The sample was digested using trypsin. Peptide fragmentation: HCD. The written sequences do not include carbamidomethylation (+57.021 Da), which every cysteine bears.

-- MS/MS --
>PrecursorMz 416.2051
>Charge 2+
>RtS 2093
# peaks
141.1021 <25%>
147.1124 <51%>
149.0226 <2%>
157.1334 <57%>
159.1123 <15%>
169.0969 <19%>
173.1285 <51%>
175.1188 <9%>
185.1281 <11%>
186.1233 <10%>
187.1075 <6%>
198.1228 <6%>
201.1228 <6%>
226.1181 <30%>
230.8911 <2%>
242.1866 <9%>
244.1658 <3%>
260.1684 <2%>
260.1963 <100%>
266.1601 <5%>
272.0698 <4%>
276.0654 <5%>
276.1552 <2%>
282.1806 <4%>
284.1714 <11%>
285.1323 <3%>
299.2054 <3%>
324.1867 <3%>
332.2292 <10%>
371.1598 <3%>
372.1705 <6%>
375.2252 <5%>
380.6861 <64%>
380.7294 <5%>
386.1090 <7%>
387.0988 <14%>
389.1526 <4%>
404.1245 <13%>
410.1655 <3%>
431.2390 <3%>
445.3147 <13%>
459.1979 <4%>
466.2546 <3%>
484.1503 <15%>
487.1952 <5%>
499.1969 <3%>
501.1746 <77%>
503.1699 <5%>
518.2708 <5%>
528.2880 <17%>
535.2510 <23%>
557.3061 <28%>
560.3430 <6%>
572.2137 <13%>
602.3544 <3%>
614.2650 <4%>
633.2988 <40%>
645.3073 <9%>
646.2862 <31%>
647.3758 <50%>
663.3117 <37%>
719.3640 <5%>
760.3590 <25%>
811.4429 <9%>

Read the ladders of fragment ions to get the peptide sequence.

Neutral mass 830.396 Da (precursor m/z 416.2051, 2+).

y series (read from the C-terminus; start 19.018, water plus a proton):
y1 147.1124: +128.0946 = K
y2 260.1963: +113.0839 = L/I
y3 375.2252: +115.0289 = D
y4 535.2510: +160.0258 = C(+57.02)
y5 663.3117: +128.0607 = Q
y6 760.3590: +97.0473 = P
MH+ - last y ion: 71.04 = A

We read the b series from the N-terminus, starting from a proton (1.007):
b2 169.0969: +168.0896 = a gap consistent with A + P
b ion 572.2137: +403.1168 = a gap (residues unknown)
Beyond the last b ion, up to the whole peptide (MH+, less water): 241.18 = a gap consistent with K + L/I

The peptide assignment is APQCDIK, for which the calculated mass is 830.396 Da. The mass differences alone cannot distinguish L from I.

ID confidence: 0.99
Peak assignments: 141.1021 a2 | 147.1124 y1 | 169.0969 b2 | 198.1228 int. PQ-CO | 226.1181 int. PQ | 242.1866 y2-H2O | 260.1963 y2 | 276.0654 int. CD | 372.1705 y6-NH3^2 | 375.2252 y3 | 380.6861 y6^2 | 404.1245 int. QCD | 501.1746 int. PQCD | 535.2510 y4 | 572.2137 b5 | 645.3073 y5-H2O | 646.2862 y5-NH3 | 663.3117 y5 | 760.3590 y6